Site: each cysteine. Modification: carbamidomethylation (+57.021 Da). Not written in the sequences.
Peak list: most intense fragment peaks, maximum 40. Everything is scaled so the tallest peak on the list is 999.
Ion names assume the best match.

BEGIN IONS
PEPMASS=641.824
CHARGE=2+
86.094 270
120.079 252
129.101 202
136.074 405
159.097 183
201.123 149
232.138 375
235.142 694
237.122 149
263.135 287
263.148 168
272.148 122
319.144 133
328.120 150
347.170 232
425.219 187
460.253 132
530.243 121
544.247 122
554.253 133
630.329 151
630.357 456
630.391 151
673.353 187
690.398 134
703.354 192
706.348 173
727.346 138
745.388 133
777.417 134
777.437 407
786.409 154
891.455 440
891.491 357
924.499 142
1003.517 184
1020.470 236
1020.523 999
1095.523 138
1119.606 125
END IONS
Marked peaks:
232.138	y2 +GR
347.170	y3 +D
460.253	y4 +I
630.357	y6 +GL
777.417	y7 +F
891.455	y8 +N
1020.523	y9 +E
263.135	b2 +YV
235.142	a2
86.094	imm L/I
120.079	imm F
136.074	imm Y
Hits:
1) YVENFGLIDGR | 99%
Modified residues: none | Formula: C58H87N15O18 | Theoretical neutral mass: 1281.6354 Da | Intensity explained: 49% | Bond coverage: 7 of 10 | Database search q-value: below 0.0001 | Taxon: Homo sapiens

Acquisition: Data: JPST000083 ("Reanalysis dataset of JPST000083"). Sample organism: Homo sapiens. Proteins were digested with trypsin. The mass spectrometer was TripleTOF 5600.